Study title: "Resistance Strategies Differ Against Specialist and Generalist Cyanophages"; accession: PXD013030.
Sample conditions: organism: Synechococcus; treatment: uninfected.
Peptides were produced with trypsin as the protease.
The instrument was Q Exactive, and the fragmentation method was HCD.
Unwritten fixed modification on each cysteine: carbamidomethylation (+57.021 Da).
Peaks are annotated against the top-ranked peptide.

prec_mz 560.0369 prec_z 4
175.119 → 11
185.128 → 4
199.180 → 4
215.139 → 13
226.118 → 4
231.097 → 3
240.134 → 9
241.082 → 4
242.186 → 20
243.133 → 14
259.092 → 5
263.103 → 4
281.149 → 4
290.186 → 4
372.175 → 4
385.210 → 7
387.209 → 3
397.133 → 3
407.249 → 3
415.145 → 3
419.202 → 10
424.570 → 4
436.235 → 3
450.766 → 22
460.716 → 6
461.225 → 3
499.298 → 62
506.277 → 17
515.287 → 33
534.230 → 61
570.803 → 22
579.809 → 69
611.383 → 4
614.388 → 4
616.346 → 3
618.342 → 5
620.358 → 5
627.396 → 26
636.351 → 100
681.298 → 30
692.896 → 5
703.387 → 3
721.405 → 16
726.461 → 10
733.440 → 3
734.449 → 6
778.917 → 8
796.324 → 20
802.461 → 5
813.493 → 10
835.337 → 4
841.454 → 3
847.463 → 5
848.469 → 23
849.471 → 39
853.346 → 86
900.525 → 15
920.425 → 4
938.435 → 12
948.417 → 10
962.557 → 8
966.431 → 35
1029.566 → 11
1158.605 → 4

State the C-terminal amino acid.
Arginine, R.

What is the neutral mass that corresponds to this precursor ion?
The calculation (m/z − 1.00728) × 4 returns 2236.118 Da.

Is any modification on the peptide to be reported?
Negative.

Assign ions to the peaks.
- y1, 175.119
- y4, 499.298
- y5, 627.396
- y6, 726.461
- y7, 813.493
- y7^2, 407.249
- y8, 900.525
- y8^2, 450.766
- y9, 1029.566
- y9^2, 515.287
- y10, 1158.605
- y10^2, 579.809
- y11^2, 636.351
- y11^3, 424.570
- y12^2, 692.896
- y13^2, 721.405
- y14^2, 778.917
- b3, 419.202
- b4, 534.230
- b5, 681.298
- b6, 796.324
- b7, 853.346
- b8, 966.431
- y9-H2O^2, 506.277
- y10-H2O^2, 570.803
- b7-H2O, 835.337
- b8-H2O, 948.417
- a8, 938.435
- int LE-CO, 215.139
- int EE-CO, 231.097
- int EE-H2O, 241.082
- int LE, 243.133
- int EE, 259.092
- int FD, 263.103
- int LEE, 372.175

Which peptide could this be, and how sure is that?
RFDDFDGLLEESSVKPVQR, probability 99%